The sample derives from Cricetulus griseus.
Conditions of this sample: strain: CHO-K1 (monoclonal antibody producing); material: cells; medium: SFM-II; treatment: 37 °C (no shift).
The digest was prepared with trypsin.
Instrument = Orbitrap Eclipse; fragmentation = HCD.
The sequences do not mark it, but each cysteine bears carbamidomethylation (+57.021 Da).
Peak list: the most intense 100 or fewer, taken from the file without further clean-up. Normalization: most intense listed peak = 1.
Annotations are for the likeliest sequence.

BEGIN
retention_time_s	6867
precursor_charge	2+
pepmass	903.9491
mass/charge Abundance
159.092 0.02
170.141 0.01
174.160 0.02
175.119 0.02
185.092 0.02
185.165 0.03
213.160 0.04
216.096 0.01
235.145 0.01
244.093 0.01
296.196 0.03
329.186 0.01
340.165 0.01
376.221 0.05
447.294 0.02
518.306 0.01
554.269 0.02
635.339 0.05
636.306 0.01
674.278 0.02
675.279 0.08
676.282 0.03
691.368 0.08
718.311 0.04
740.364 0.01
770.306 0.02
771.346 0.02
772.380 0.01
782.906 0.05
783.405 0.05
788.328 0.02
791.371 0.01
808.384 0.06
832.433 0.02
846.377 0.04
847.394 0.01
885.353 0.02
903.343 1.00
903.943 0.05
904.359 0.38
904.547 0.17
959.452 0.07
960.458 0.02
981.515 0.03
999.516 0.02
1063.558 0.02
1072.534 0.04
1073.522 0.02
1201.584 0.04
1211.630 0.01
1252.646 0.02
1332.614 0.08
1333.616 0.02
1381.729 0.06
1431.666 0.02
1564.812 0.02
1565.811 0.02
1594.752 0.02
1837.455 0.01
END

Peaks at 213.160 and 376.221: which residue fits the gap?
With a residue mass of 163.063, tyrosine (Y) matches the gap of 163.061.

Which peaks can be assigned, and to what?
1332.614 (y11), 959.452 (y8), 376.221 (b3), 846.377 (y7), 1201.584 (y10), 1072.534 (y9), 718.311 (y6), 213.160 (b2), 185.165 (a2), 1431.666 (y12), 1333.616 (y11 isotope), 175.119 (y1), 960.458 (y8 isotope), 1594.752 (y13)

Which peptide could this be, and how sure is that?
VLYVMELLQNQDEGR
Confidence: almost certain, 99%

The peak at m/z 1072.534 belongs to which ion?
The annotation at m/z 1072.534 is y9, which stands for the last 9 residues (LLQNQDEGR), charge 1+.

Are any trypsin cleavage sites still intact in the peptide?
No site was missed.

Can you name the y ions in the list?
y1, y6, y7, y8, y9, y10, y11, y12 and y13.

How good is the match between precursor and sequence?
Against the calculated m/z of 903.9564, the error is -8.0 ppm.